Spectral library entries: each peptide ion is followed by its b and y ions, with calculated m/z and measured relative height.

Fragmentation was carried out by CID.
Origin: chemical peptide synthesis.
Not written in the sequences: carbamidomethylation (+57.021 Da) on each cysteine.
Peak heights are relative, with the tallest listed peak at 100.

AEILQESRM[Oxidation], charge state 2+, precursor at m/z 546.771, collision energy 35
166.053 / 12 y1+
201.087 / 23 b2+
269.618 / 2 y4++
314.171 / 54 b3+
322.154 / 15 y2+
333.647 / 5 y5++
390.189 / 5 y6++
409.186 / 50 y3+
427.255 / 34 b4+
446.731 / 59 y7++
464.248 / 9 b8++
511.253 / 4 y8++
538.229 / 100 y4+
555.314 / 8 b5+
666.288 / 95 y5+
684.356 / 22 b6+
771.388 / 8 b7+
779.372 / 61 y6+
892.456 / 21 y7+
927.489 / 45 b8+

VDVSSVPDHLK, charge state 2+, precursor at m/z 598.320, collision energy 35
215.103 / 5 b2+
260.197 / 2 y2+
314.171 / 8 b3+
354.706 / 6 y6++
397.256 / 8 y3+
398.222 / 3 y7++
401.203 / 7 b4+
441.738 / 8 y8++
488.235 / 8 b5+
491.272 / 55 y9++
512.283 / 3 y4+
525.267 / 1 b10++
548.785 / 10 y10++
587.304 / 10 b6+
609.336 / 100 y5+
708.404 / 21 y6+
795.436 / 33 y7+
882.468 / 49 y8+
936.442 / 3 b9+
981.536 / 10 y9+
1049.526 / 5 b10+
1096.563 / 2 y10+

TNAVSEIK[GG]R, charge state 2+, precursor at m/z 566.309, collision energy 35
175.119 / 4 y1+
216.098 / 20 b2+
287.135 / 41 b3+
373.711 / 2 y5++
386.203 / 19 b4+
417.257 / 13 y2+
423.246 / 1 y6++
458.764 / 11 y7++
473.235 / 4 b5+
479.254 / 2 b8++
515.786 / 3 y8++
530.341 / 15 y3+
602.278 / 3 b6+
659.383 / 15 y4+
715.362 / 4 b7+
746.416 / 100 y5+
845.484 / 26 y6+
916.521 / 24 y7+
957.500 / 8 b8+